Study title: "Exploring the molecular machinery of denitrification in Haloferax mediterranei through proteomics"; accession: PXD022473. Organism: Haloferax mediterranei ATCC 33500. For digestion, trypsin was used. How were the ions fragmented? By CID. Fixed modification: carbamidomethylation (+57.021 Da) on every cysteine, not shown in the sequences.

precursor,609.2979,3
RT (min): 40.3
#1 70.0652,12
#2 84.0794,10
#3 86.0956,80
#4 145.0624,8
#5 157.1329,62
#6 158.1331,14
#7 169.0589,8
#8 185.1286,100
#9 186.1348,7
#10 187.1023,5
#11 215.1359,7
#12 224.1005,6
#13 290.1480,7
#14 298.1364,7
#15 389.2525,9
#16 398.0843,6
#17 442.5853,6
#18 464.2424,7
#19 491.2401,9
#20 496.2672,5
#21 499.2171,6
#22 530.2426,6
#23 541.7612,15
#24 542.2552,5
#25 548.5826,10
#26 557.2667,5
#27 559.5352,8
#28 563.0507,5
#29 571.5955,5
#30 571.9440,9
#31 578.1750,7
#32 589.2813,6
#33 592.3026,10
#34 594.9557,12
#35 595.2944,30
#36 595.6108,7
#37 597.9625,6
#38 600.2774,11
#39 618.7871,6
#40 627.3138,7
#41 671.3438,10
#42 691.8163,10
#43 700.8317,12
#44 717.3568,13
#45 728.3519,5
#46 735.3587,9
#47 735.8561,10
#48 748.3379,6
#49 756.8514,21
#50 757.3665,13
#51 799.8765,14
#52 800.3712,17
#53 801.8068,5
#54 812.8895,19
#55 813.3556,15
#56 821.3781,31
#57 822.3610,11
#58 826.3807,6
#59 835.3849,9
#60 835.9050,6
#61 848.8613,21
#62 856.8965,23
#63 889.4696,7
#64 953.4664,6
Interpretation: LAEGDSK[Carbamyl]EHVQDALDR, probability 0.90
Formula: C74H120N24O30
Precursor mass error: +6.4 ppm
Bond coverage: 10 of 15
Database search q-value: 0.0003
From protein: Phenylacetate-CoA oxygenase subunit PaaI (paaC, I3RB87)
Protein positions: 158-173
Precursor neutral mass: 1824.872 Da
Stretches of unproven order: D5-S6, H9-V10, Q11-L14
Annotated peaks:
imm L/I	86.0956
a2	157.1329
b2	185.1286
y2	290.1480
y9++	541.7612
y15+++	571.5955
y10++	627.3138
y6	717.3568
y12++	728.3519
y13-NH3++	748.3379
y13++	756.8514
y14++	821.3781
b15++	826.3807
y15++	856.8965
y8	953.4664